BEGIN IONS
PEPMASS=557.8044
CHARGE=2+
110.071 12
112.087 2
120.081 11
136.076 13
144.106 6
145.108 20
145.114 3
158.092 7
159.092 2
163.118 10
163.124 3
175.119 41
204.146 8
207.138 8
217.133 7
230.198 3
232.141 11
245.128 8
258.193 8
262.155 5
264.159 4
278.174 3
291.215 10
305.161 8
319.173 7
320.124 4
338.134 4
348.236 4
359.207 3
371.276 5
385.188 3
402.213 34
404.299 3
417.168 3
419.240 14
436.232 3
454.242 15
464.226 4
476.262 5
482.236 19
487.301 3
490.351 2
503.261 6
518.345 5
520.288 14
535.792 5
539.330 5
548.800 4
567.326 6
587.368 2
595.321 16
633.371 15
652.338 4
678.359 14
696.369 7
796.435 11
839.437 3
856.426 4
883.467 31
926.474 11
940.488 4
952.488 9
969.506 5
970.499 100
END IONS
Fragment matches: 175.12 (y1), 419.24 (y3), 520.29 (y4), 633.37 (y5), 796.44 (y6), 883.47 (y7), 232.14 (b1), 319.17 (b2), 482.24 (b3), 595.32 (b4), 696.37 (b5), 940.49 (b7), 158.09 (y1-NH3), 305.16 (y2-NH3), 402.21 (y3-NH3), 503.26 (y4-NH3), 464.23 (b3-H2O), 678.36 (b5-H2O), 204.15 (a1), 454.24 (a3), 567.33 (a4), 548.80 (p-H2O++), 217.13 (internal-PF-CO), 245.13 (internal-PF), 112.09 (imm(R-NH3)), 120.08 (imm(F)), 136.08 (imm(Y)), 145.11 (intact tag)
Proposed sequence: [iTRAQ4plex]-SSYLTPFR
Reliability: firm
Runners-up: nothing close
PTMs: an iTRAQ 4-plex tag on the N-terminus; Molecular formula: C49[13C]3H79N12[15N]O14; Monoisotopic mass: 1113.5940 Da; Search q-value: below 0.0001; Organism: Mus musculus; Precursor neutral mass: 1113.594 Da; Order taken from the database: P6-F7

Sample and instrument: The sample was obtained from Mus musculus. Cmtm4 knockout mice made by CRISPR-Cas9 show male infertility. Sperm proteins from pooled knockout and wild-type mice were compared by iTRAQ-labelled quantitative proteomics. Experimental condition: material: sperm; itraq mix: Cmtm4 knockout and wild type. The enzyme used for digestion was trypsin. Instrument of acquisition: Q Exactive.